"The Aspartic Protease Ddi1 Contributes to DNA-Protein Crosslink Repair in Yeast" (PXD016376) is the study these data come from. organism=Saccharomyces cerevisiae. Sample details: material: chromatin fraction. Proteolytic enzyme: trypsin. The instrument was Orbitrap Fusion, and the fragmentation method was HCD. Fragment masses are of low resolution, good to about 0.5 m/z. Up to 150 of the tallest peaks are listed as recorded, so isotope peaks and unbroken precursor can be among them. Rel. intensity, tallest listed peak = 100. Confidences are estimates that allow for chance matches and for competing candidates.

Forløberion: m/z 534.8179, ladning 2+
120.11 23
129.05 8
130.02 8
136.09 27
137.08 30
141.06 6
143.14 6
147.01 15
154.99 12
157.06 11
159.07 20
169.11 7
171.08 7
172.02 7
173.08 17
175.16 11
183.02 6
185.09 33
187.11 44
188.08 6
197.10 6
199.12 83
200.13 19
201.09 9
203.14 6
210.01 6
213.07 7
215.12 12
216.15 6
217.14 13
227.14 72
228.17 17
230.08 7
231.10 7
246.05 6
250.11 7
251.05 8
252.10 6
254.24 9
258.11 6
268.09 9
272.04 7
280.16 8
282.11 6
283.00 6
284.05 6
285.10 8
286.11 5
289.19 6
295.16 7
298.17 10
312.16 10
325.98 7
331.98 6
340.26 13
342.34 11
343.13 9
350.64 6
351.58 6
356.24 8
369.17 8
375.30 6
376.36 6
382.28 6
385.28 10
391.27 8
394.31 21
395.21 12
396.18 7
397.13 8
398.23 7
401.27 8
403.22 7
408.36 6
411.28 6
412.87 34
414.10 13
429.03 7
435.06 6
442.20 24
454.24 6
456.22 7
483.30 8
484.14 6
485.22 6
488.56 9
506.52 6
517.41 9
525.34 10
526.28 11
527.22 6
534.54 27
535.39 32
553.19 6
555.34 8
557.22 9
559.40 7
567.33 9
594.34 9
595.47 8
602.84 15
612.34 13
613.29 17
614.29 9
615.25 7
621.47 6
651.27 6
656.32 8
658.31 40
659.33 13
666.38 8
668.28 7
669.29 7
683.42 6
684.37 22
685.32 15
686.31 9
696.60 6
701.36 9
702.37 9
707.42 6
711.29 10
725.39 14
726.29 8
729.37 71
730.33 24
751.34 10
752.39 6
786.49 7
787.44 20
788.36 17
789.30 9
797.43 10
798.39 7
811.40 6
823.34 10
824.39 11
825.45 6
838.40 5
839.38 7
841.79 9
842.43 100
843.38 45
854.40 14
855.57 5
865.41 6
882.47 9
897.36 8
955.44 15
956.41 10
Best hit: ILIATDVASR[+10.0083] (confidence 99%)
PTMs: a heavy SILAC label on R10
Calculated mass: 1067.6214 Da
Matched intensity: 34%
Cleavages seen: 9 of 9
Species: Saccharomyces cerevisiae
Interpreted peaks: 185.09 -> y(1), 199.12 -> a(2), 227.14 -> b(2), 272.04 -> y(2), 312.16 -> a(3), 340.26 -> b(3), 343.13 -> y(3), 411.28 -> b(4), 412.87 -> y(8)-H2O^2+, 442.20 -> y(4), 557.22 -> y(5), 658.31 -> y(6), 659.33 -> y(6) isotope, 729.37 -> y(7), 730.33 -> y(7) isotope, 797.43 -> b(8), 824.39 -> y(8)-H2O, 842.43 -> y(8), 843.38 -> y(8) isotope, 955.44 -> y(9), 956.41 -> y(9) isotope